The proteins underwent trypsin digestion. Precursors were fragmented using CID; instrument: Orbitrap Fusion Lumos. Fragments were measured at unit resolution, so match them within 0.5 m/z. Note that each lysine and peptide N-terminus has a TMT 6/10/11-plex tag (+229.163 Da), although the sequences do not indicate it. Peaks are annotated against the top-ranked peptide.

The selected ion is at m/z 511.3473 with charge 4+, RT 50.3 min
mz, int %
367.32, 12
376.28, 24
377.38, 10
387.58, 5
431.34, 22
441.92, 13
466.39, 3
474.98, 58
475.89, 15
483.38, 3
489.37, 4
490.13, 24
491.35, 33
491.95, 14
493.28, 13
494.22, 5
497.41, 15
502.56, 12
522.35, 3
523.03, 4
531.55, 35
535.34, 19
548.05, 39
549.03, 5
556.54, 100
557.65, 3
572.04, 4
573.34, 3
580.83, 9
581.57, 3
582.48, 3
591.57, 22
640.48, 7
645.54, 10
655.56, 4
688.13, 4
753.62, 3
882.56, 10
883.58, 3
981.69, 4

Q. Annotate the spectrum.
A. 376.28 y1; 367.32 y2++; 431.34 y3++; 474.98 y4++; 531.55 y5++; 580.83 y6++; 645.54 y7++; 640.48 b4; 753.62 b5; 882.56 b6; 441.92 b6++; 981.69 b7; 491.35 b7++; 548.05 b8++; 591.57 b9++; 655.56 b10++; 572.04 y6-H2O++; 582.48 b9-H2O++; 883.58 b6 iso1

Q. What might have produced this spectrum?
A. LIALLEVLSQKK
ID confidence: 99%

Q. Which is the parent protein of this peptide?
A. Filamin-A (FLNA, P21333), residues 77 to 88.

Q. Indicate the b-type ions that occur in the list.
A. b4, b5, b6, b7, b8, b9 and b10.